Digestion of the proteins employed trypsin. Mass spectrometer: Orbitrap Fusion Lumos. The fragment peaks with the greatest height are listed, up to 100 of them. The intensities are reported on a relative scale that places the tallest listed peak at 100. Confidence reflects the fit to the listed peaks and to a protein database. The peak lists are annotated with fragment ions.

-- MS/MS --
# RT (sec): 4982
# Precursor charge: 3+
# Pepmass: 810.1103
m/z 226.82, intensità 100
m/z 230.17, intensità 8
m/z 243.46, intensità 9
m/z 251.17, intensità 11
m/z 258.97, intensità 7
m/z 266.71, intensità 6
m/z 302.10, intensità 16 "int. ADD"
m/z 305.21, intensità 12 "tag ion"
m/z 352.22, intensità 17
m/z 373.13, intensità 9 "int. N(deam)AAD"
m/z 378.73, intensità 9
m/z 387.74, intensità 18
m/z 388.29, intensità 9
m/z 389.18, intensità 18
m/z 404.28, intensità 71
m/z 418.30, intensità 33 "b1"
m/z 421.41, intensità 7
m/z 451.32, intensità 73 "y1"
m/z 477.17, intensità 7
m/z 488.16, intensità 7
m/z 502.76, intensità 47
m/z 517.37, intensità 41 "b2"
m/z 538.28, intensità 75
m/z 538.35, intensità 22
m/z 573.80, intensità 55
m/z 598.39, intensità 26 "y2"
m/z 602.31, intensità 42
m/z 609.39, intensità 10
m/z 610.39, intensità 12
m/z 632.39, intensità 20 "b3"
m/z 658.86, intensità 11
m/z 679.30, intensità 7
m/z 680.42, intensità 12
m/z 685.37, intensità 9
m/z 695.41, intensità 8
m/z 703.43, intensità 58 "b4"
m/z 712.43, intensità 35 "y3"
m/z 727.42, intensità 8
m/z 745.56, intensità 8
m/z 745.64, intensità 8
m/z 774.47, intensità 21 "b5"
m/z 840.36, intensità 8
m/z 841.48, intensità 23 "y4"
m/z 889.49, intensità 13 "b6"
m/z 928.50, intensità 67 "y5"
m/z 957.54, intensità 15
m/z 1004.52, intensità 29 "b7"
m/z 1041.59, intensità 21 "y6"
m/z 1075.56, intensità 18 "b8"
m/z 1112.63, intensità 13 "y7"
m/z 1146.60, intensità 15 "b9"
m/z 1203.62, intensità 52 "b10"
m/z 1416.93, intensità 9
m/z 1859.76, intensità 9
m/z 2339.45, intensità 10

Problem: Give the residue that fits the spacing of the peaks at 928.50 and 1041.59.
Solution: The separation is 113.09, consistent with leucine or isoleucine (L/I) at residue mass 113.08.

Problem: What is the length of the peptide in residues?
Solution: The peptide has 18 residues.

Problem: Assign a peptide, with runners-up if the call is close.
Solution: {"(tmtpro)-IVN(deam)AADDAAGLAISENFK(tmtpro)": 0.99}

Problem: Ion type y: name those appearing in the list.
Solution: y1, y2, y3, y4, y5, y6 and y7.